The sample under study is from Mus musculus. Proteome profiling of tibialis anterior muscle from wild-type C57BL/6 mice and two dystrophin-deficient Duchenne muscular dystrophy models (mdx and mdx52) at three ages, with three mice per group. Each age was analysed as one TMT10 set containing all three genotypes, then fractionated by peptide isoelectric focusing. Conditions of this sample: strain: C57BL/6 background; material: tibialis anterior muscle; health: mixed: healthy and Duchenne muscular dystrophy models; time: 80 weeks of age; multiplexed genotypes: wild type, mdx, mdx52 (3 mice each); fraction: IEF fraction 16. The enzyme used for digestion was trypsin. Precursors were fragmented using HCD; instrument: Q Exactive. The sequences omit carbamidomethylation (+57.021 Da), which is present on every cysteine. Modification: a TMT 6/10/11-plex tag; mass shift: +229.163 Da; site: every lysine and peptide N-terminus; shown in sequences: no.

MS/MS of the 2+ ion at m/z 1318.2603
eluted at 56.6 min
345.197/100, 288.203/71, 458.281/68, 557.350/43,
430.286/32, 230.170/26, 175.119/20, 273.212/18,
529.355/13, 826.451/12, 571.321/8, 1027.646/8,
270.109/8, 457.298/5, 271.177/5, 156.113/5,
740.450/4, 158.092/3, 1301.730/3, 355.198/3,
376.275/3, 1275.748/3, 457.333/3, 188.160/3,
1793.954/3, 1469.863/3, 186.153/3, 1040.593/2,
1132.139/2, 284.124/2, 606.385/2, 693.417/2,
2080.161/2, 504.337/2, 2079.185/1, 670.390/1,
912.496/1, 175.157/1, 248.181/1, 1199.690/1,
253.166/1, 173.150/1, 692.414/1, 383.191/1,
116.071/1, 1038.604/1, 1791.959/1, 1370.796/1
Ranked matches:
1) DIVPGDIVEVAVGDKVPADIR, 70%
2) DIVPGDIVEVAVGDKVPADLR, 25%
The sequence fits with Ile and with Leu.
Observed mass: 2634.506 Da
Explained peaks for the leading candidate:
mz,ion
175.119,y1
288.203,y2
571.321,y5
670.390,y6
1027.646,y7
1199.690,y9
345.197,b1
458.281,b2
557.350,b3
826.451,b6
1038.604,b8
158.092,y1-NH3
271.177,y2-NH3
693.417,b5-H2O
430.286,a2
529.355,a3
270.109,internal PGD
284.124,internal PAD
383.191,internal PGDI
457.333,internal KV
230.170,cleaved tag